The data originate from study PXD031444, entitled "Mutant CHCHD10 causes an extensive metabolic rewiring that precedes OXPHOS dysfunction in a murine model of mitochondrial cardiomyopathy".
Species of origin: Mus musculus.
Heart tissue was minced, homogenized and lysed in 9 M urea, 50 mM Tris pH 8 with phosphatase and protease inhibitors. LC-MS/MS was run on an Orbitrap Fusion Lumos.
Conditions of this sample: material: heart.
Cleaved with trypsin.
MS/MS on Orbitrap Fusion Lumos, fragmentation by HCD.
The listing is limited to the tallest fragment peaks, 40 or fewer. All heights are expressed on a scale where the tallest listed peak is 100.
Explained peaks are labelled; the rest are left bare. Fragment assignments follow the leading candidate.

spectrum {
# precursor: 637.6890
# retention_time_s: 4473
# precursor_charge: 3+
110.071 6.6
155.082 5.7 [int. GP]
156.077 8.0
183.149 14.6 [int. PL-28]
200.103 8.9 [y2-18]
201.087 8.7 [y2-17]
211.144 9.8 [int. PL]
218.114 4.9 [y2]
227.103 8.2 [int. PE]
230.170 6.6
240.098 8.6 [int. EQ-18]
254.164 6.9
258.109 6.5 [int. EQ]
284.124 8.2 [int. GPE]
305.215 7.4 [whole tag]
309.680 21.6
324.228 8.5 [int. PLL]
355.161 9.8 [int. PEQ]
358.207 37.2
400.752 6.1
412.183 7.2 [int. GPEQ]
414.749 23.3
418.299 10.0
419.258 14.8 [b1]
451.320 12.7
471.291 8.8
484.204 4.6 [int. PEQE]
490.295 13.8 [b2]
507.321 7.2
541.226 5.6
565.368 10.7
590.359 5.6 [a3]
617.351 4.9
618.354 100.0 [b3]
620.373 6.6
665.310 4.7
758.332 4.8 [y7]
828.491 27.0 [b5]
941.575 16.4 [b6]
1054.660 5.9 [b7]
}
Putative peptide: [TMTpro]-NAQPLLLVGPEQEQA
Confidence: 0.99
Calculated mass: 1910.0434 Da
Precursor error: +0.9 ppm
Backbone bonds with an ion: 8 of 14
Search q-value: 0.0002
Organism: Mus musculus
Neutral mass: 1910.045 Da